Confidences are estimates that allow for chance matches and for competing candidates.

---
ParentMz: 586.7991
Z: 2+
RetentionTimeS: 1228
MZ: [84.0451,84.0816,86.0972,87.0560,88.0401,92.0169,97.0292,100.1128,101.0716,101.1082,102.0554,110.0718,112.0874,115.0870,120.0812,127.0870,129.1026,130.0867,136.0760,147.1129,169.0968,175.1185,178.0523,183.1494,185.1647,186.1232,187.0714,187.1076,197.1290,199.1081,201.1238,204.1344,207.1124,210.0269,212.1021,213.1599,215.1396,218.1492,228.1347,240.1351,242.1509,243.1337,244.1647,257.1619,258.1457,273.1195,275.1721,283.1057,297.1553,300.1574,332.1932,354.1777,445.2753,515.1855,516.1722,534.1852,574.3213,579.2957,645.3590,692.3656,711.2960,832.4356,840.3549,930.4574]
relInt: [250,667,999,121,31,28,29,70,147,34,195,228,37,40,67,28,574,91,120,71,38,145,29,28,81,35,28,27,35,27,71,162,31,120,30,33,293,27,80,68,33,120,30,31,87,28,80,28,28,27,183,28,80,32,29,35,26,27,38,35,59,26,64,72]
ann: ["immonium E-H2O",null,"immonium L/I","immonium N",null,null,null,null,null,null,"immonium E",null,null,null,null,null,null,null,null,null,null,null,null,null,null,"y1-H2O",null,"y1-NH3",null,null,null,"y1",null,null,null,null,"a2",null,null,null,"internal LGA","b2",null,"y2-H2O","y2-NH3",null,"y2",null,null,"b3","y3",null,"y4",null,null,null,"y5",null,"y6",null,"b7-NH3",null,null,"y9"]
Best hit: LEGNNAELGAK[Carbamidomethyl]
Chance of being right: 65%

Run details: enzyme=trypsin. Instrument and fragmentation method: Q Exactive HF, HCD.